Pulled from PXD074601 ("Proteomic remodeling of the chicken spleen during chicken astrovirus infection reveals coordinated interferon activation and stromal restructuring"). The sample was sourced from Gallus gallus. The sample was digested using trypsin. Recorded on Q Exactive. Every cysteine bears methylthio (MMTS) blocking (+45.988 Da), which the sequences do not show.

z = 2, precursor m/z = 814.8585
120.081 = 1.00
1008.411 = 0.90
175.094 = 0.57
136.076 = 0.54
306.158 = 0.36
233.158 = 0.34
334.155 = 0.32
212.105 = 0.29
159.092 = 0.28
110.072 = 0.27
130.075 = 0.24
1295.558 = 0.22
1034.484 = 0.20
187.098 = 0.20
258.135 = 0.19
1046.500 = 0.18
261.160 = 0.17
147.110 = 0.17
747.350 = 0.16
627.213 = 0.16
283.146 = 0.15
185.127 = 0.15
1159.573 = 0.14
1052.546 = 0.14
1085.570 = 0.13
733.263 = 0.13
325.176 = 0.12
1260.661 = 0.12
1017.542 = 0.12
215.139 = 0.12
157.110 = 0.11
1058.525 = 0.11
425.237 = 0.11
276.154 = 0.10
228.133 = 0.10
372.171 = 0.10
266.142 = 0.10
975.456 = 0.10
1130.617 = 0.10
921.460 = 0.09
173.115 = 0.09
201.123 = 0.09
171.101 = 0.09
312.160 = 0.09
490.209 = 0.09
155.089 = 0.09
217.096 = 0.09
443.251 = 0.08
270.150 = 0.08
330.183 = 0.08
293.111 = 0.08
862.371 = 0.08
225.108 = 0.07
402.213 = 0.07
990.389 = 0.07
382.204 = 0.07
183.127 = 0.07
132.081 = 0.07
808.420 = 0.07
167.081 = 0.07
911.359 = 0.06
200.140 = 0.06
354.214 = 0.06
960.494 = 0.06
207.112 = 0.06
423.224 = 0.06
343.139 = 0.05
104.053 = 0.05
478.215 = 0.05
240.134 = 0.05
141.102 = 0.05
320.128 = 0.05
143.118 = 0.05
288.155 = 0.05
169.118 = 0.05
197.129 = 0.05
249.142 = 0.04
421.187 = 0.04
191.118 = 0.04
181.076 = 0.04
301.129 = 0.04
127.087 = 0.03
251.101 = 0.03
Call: FWSSLPGNICSDEK
Confidence: near certain
Competing matches: none found
Modifications: only the fixed ones
Molecular formula: C71H105N17O23S2
Theoretical neutral mass: 1627.7011 Da
Error: +0.8 ppm
Matched intensity: 31%
Protein: Glypican 4 (GPC4, A0A8V0Z0Z0)
Position in protein: 402-415
Neutral mass: 1627.702 Da
Stretches of unproven order: F1-W2, S4-L5, G7-I9, S11-D12, E13-K14
Assigned peaks: immonium F 120.08, immonium W 159.09, y2 276.15, internal SSL 288.16, a2 306.16, b2 334.16, b3 421.19, y4 478.22, b4-H2O 490.21, y5 627.21, y8 911.36, y9 1008.41, y12 1295.56